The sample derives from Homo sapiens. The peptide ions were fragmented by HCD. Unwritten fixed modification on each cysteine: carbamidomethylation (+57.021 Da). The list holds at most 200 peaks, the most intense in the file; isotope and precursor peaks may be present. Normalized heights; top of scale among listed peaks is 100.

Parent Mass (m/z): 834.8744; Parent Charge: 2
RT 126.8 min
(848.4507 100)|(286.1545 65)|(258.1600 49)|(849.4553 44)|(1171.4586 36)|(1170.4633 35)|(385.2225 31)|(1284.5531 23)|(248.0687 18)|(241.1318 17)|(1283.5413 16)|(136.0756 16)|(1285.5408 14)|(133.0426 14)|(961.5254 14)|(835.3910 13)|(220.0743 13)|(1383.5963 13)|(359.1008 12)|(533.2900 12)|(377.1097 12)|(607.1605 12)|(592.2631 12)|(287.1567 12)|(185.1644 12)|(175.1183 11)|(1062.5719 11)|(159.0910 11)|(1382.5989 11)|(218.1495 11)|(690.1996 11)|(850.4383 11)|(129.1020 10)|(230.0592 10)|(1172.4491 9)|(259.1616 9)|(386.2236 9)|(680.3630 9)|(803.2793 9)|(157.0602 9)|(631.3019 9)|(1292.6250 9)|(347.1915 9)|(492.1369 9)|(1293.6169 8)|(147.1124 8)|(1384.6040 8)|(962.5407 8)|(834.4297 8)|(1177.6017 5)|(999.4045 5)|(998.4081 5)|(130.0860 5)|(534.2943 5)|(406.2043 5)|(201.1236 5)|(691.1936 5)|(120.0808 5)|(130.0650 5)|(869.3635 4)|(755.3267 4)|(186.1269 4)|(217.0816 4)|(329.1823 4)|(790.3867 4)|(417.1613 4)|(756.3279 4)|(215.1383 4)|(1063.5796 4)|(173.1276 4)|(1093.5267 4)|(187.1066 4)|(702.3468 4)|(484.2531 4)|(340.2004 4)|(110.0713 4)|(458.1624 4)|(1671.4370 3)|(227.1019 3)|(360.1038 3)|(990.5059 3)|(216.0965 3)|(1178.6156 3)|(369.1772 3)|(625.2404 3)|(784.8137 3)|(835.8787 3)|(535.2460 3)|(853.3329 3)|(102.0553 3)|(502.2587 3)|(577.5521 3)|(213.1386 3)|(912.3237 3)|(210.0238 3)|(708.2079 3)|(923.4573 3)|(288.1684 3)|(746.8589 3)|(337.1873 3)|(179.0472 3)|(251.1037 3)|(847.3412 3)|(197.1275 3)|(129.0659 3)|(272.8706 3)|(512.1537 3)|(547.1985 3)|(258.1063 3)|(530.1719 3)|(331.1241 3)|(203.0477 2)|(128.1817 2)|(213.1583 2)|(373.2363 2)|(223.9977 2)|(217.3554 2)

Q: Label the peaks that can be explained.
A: 102.0553 (imm(E)), 120.0808 (imm(F)), 129.1020 (y1-H2O), 130.0860 (y1-NH3), 133.0426 (a1), 147.1124 (y1), 201.1236 (y2-NH3), 218.1495 (y2), 220.0743 (a2), 230.0592 (b2-H2O), 248.0687 (b2), 329.1823 (y3-H2O), 347.1915 (y3), 359.1008 (b3-H2O), 360.1038 (internal EDD), 377.1097 (b3), 492.1369 (b4), 533.2900 (y5), 534.2943 (y5 13C), 607.1605 (b5), 631.3019 (internal PAFSVE), 680.3630 (y6), 690.1996 (b6-H2O), 702.3468 (y13-H2O²⁺), 708.2079 (b6), 803.2793 (b7-H2O), 848.4507 (y8), 849.4553 (y8 13C), 961.5254 (y9), 1062.5719 (y10), 1063.5796 (y10 13C), 1177.6017 (y11), 1292.6250 (y12)

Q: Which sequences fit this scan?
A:
1. CSEDDTLPAFSVEAK - secure

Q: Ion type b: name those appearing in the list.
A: b2, b3, b4, b5 and b6.

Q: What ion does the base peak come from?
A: It is y8 at m/z 848.4507: the last 8 residues (PAFSVEAK), charge 1+.

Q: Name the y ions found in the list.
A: y1, y2, y3, y5, y6, y8, y9, y10, y11 and y12.

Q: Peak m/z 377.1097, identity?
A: m/z 377.1097: b3, the first 3 residues (CSE), charge 1+.